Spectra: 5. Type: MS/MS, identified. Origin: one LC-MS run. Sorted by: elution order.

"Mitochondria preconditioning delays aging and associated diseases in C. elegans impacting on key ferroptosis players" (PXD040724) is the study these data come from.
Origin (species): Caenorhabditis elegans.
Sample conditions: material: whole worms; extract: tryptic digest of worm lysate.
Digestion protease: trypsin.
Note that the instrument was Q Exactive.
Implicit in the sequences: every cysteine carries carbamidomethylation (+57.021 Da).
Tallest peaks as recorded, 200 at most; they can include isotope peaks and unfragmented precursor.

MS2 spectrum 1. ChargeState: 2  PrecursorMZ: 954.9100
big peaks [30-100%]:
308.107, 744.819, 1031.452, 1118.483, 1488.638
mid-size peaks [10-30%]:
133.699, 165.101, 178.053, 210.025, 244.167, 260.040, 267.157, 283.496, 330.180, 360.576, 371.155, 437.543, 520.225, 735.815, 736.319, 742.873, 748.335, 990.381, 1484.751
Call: FCLPASDSPADLDACNR
Confidence: 90%
Peak identities: 308.107 = b2 | 371.155 = int. PASD | 520.225 = y4 | 735.815 = y14-H2O^2+ | 736.319 = y14-H2O^2+ 13C | 744.819 = y14^2+ | 748.335 = y6 | 1031.452 = y9 | 1118.483 = y10 | 1488.638 = y14

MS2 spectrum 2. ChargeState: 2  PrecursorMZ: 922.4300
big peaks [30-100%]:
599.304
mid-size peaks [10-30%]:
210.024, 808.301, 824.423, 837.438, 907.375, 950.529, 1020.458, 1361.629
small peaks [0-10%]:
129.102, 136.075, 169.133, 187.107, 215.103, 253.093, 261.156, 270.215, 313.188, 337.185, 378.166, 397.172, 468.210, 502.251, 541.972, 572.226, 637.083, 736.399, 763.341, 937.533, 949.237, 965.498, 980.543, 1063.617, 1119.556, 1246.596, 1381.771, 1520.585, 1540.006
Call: DHFYNMVLPQPPSDAI
Confidence: 90%
Peak identities: 136.075 = immonium Y | 253.093 = b2 | 397.172 = int. PPSD | 468.210 = int. PPSDA | 502.251 = y5 | 599.304 = y6 | 808.301 = b6 | 824.423 = y8 | 907.375 = b7 | 1020.458 = b8

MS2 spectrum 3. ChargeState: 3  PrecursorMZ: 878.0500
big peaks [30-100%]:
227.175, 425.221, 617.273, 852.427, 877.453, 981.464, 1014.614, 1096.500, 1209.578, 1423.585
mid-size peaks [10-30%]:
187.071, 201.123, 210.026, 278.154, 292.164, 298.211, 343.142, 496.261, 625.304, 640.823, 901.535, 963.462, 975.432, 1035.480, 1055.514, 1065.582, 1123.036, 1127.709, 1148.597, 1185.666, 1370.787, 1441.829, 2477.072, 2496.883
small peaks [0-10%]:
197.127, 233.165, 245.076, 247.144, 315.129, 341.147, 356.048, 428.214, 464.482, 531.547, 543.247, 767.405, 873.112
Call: KYPMNPDEFDGELDENLEAFMK
Confidence: 90%
Peak identities: 187.071 = int. GE | 245.076 = int. DE | 278.154 = y2 | 292.164 = b2 | 343.142 = int. PMN | 425.221 = y3 | 428.214 = int. NLEA | 496.261 = y4 | 617.273 = b5-NH3 | 625.304 = y5 | 852.427 = y7 | 963.462 = y8-H2O | 975.432 = b8 | 981.464 = y8 | 1096.500 = y9 | 1209.578 = y10 | 1423.585 = b12

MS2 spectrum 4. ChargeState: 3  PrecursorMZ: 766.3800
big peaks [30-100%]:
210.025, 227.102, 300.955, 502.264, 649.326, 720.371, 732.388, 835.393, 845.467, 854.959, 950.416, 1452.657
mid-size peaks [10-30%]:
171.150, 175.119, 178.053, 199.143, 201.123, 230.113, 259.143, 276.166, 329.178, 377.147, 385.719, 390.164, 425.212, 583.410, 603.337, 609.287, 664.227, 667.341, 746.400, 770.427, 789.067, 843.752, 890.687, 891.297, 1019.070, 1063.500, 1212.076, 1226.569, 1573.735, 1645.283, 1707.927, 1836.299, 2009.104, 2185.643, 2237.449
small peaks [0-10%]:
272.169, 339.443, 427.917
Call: VVIESGFIPEYLDDAFPETR
Confidence: 99%
Peak identities: 171.150 = a2 | 175.119 = y1 | 199.143 = b2 | 227.102 = int. PE | 259.143 = y2-NH3 | 276.166 = y2 | 390.164 = int. PEY | 502.264 = y4 | 649.326 = y5 | 720.371 = y6 | 732.388 = b7 | 835.393 = y7 | 845.467 = b8 | 950.416 = y8 | 1063.500 = y9 | 1226.569 = y10 | 1452.657 = y12

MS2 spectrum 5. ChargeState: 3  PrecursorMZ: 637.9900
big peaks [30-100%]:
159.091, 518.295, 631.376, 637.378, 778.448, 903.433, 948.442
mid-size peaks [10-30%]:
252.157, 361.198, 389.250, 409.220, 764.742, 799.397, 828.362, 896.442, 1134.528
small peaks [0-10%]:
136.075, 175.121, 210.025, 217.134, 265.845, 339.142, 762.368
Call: ADLREFSEWFIETLR
Confidence: 90%
Peak identities: 159.091 = immonium W | 175.121 = y1 | 389.250 = y3 | 518.295 = y4 | 631.376 = y5 | 762.368 = b12^2+ | 778.448 = y6 | 948.442 = b8 | 1134.528 = b9